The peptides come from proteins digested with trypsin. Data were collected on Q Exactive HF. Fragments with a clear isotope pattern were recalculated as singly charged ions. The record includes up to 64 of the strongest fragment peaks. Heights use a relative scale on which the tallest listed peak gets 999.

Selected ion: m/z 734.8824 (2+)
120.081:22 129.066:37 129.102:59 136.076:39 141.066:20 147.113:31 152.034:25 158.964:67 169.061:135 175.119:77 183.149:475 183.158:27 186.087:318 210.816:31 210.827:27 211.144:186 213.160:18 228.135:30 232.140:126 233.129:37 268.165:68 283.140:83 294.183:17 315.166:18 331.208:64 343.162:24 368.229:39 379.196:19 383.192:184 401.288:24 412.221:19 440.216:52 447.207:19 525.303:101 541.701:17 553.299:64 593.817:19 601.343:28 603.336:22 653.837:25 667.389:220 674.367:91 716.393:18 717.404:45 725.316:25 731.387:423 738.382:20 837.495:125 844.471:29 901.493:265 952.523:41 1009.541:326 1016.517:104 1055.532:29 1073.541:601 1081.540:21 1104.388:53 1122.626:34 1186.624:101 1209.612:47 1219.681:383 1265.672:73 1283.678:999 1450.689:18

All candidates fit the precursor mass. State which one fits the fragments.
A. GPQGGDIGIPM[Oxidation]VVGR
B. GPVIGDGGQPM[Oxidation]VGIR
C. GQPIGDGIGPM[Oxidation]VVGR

The peptide is GQPIGDGIGPM[Oxidation]VVGR (C). Matched ions (b and y): 8 for A, 1 for B and 15 for C.

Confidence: 0.99
Assigned peaks: 169.061 b2-NH3, 175.119 y1, 183.149 internal PI-CO, 186.087 b2, 211.144 internal PI, 228.135 internal GIG, 232.140 y2, 268.165 internal PIG, 283.140 b3, 331.208 y3, 343.162 internal IGDG, 379.196 b4-NH3, 383.192 internal PIGD, 440.216 internal PIGDG, 553.299 internal PIGDGI, 593.817 y12 2+, 667.389 y7-CH4SO, 674.367 y6, 731.387 y7, 738.382 b8, 837.495 y9-CH4SO, 844.471 y8, 901.493 y9, 952.523 y10-CH4SO, 1009.541 y11-CH4SO, 1016.517 y10, 1055.532 y11-H2O, 1073.541 y11, 1122.626 y12-CH4SO, 1186.624 y12, 1219.681 y13-CH4SO, 1265.672 y13-H2O, 1283.678 y13